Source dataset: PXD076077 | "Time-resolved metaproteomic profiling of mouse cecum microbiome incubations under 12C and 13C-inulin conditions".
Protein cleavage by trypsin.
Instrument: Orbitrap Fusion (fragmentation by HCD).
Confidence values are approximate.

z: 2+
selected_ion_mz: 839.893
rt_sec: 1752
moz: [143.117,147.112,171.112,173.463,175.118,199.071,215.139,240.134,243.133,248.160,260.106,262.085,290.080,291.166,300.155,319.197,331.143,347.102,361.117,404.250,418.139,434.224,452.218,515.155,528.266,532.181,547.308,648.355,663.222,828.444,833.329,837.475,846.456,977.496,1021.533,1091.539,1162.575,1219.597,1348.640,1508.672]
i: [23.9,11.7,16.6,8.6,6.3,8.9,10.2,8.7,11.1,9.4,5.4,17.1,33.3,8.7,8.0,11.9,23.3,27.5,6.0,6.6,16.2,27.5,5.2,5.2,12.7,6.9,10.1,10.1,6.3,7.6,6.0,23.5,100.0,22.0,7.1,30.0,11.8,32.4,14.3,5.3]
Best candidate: AVC(cam)EGANMPTTIDATK
Match probability: 0.99
Chemical formula: C68H115N19O26S2; Share of listed intensity explained: 81%; Cleavages seen: 13 of 15; Neutral mass: 1677.771 Da
Annotated peaks:
147.11: y1
248.16: y2
319.20: y3
434.22: y4
547.31: y5
648.36: y6
846.46: y8
977.50: y9
1091.54: y10
1162.58: y11
1219.60: y12
1348.64: y13
1508.67: y14
171.11: b2
331.14: b3
833.33: b8
828.44: y8-H2O
143.12: a2
215.14: internal TI
260.11: internal VC(cam)
262.09: internal C(cam)E-CO
290.08: internal C(cam)E
300.16: internal PTT
347.10: internal C(cam)EG
418.14: internal C(cam)EGA
528.27: internal PTTID